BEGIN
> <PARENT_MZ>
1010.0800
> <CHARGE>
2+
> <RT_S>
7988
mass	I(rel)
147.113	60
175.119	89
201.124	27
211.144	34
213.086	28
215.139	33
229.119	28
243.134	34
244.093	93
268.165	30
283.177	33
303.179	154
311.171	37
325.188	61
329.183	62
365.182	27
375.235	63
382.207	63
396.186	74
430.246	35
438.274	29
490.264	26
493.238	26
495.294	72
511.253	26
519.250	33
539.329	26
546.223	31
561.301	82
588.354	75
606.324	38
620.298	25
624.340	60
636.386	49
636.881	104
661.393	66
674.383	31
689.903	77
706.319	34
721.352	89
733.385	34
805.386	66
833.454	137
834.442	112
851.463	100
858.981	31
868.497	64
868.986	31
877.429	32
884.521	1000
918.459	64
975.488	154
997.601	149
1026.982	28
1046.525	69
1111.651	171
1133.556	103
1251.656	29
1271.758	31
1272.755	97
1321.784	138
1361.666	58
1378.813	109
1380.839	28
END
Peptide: RKEGGLGPLNIPLLADVTR - strong
Calculated mass: 2018.1637 Da | Mass error: -9.0 ppm | Explained intensity: 50% | Backbone bonds with an ion: 10 of 18 | Source protein: Peroxiredoxin-2 (PRDX2, P32119) | Location: 91-109 | Residues the ladder does not order: R1-L6, P8-L9, P12-L13, V17-T18
Peak assignments: 884.521 [y8]; 1111.651 [y10]; 997.601 [y9]; 1321.784 [y12]; 1378.813 [y13]; 244.093 [EGG internal]; 175.119 [y1]; 561.301 [y5]; 689.903 [y13++]; 661.393 [y12++]; 375.235 [y3]; 382.207 [GPLN internal]; 325.188 [PLN internal]; 624.340 [b6-NH3]; 211.144 [PL internal]; 858.981 [y17-H2O++]; 674.383 [y6]; 268.165 [LGP internal]; 438.274 [PLNI internal]; 201.124 [VT internal]; 490.264 [y4]; 511.253 [b5-NH3]

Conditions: The specimen is from Homo sapiens. The erythroleukemia cell lines K562 and UT7 were analysed alongside, and each sample was split into SCX fractions. Cultured erythroid cells from cord blood progenitors sampled over days of differentiation; protein digestion with strong cation exchange fractionation into 4 fractions; LC-MS/MS on Q Exactive, label-free quantification. Conditions of this sample: material: cord blood-derived erythroid cells; fraction: SCX fraction 2; method: Q Exactive, label-free. Fragmentation used: HCD.